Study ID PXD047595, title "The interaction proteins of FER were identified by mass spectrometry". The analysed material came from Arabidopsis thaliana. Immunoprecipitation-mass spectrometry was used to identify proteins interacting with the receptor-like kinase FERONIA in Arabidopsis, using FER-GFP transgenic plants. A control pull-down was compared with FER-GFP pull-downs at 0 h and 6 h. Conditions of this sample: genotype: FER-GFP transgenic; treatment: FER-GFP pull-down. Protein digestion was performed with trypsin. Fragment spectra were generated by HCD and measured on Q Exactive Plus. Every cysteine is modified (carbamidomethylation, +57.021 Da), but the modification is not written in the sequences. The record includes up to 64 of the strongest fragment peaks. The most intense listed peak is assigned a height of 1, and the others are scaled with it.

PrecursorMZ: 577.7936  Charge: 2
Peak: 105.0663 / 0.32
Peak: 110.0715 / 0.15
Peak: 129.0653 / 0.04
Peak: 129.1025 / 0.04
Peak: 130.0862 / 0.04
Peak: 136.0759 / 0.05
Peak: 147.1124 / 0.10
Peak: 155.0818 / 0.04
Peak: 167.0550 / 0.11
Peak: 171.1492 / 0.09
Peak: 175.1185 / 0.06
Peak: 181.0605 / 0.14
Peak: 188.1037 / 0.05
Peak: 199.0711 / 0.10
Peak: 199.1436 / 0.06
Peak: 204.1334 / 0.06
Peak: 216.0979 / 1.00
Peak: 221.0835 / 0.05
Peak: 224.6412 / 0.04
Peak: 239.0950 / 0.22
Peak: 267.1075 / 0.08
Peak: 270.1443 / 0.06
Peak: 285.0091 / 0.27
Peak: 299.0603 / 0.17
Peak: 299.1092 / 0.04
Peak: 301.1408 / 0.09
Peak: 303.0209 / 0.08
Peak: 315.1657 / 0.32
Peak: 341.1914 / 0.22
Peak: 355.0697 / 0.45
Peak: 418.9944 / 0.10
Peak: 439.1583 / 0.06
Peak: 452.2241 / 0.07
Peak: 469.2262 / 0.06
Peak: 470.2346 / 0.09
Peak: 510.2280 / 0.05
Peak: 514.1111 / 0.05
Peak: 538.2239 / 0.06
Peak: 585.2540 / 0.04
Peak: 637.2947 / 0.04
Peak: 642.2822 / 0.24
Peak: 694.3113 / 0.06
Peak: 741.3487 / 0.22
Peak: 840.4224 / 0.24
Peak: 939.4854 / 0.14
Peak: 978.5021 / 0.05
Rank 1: SQVVVGDEHGK, 99%
PTMs: none; Mass error: -0.1 ppm; Explained intensity: 55%; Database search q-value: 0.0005; Precursor neutral mass: 1153.573 Da; Termini: one end was not made by the enzyme; Order not fixed by the main ion series: S1-Q2, G6-D7
Interpreted peaks: 147.1124 (y1) | 204.1334 (y2) | 341.1914 (y3) | 470.2346 (y4) | 642.2822 (y6) | 741.3487 (y7) | 840.4224 (y8) | 939.4854 (y9) | 216.0979 (b2) | 315.1657 (b3) | 129.1025 (y1-H2O) | 130.0862 (y1-NH3) | 452.2241 (y4-H2O) | 199.0711 (b2-NH3) | 188.1037 (a2) | 171.1492 (internal-VV-CO) | 199.1436 (internal-VV) | 267.1075 (internal-EH) | 439.1583 (internal-GDEH) | 110.0715 (imm. H)